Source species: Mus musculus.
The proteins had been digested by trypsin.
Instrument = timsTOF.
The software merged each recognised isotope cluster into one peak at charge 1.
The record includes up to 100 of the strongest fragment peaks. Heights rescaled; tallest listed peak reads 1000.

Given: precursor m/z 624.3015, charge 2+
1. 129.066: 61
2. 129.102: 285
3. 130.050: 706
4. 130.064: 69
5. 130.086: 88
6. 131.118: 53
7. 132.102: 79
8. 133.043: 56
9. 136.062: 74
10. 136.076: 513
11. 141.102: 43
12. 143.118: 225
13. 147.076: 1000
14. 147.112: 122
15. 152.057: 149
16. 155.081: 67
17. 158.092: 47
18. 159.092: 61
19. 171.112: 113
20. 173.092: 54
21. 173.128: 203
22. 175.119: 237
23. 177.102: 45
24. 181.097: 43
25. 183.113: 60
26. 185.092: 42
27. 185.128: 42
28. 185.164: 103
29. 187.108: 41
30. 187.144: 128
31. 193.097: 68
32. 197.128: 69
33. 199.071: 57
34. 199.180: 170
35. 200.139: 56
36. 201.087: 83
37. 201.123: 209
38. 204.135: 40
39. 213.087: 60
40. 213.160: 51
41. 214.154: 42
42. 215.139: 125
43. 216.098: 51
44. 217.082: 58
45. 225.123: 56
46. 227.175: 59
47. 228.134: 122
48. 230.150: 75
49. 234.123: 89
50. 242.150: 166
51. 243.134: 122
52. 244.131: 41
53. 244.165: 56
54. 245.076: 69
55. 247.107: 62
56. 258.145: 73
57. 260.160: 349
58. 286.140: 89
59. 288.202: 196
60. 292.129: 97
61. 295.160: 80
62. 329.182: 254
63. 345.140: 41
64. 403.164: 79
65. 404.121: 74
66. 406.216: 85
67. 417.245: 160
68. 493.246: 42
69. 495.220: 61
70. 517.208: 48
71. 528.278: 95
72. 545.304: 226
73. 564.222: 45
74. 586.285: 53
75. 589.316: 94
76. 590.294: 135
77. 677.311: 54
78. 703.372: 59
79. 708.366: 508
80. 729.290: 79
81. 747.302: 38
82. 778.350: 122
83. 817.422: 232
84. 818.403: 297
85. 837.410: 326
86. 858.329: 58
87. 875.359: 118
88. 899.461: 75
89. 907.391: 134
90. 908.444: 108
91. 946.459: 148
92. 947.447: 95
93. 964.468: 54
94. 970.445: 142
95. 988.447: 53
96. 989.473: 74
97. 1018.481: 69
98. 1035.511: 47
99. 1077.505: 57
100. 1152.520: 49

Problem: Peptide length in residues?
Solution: The peptide is 10 residues long.

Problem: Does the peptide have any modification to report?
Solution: Yep: carbamidomethylation on C6.

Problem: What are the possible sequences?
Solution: LQTENC(cam)ELLQ, probability 99%

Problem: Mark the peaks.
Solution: y1-H2O (129.066) | y1-NH3 (130.050) | C(cam) immonium (133.043) | y1 (147.076) | a2 (214.154) | b2-NH3 (225.123) | b2 (242.150) | y2-NH3 (243.134) | y2 (260.160) | int. TEN (345.140) | int. C(cam)EL (403.164) | int. ENC(cam) (404.121) | int. NC(cam)EL (517.208) | b5 (586.285) | b6-NH3 (729.290) | b7-NH3 (858.329) | b7 (875.359) | b8-H2O (970.445) | b8 (988.447)

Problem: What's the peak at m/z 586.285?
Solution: The annotation at m/z 586.285 is b5, which stands for the first 5 residues (LQTEN), charge 1+.